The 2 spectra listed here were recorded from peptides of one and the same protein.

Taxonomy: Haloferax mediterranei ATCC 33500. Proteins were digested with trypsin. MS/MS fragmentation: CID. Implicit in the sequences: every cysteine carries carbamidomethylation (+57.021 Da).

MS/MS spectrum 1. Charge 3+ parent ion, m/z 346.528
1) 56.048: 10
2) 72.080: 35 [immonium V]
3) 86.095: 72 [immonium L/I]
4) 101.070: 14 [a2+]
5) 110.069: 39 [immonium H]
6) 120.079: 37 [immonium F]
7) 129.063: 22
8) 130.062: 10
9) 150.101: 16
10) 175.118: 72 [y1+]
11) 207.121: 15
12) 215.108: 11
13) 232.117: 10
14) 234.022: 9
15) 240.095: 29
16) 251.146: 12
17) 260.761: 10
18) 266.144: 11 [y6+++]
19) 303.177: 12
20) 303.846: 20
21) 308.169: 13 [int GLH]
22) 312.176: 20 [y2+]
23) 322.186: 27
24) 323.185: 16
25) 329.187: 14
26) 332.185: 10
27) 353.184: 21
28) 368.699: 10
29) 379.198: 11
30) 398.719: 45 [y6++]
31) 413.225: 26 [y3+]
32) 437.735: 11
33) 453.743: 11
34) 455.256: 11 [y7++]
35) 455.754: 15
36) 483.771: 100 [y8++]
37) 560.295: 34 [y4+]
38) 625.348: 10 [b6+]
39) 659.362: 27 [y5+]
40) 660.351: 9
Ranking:
* AGLHVFTHR: 0.99

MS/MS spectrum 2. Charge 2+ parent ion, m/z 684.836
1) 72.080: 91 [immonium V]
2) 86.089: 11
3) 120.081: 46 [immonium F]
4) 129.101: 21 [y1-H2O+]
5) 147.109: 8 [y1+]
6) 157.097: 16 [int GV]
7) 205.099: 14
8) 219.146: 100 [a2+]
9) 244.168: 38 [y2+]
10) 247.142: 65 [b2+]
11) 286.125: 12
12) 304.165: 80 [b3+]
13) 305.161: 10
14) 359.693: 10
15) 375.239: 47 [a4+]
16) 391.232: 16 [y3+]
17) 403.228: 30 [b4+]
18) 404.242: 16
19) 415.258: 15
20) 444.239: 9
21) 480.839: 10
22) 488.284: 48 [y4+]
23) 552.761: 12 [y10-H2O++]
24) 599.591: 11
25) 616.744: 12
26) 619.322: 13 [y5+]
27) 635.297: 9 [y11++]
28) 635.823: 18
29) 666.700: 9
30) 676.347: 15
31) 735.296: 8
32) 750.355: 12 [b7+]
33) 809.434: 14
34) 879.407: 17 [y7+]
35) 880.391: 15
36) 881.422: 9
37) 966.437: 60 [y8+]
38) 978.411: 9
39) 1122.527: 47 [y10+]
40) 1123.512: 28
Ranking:
* VFGVSEMMPFPK: 0.99

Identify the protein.
2-oxoglutarate synthase subunit KorA (porA, I3R4C1).

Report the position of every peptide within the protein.
AGLHVFTHR (32-40), VFGVSEMMPFPK (538-549).

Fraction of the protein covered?
They account for 21 of the protein's 631 residues (3%).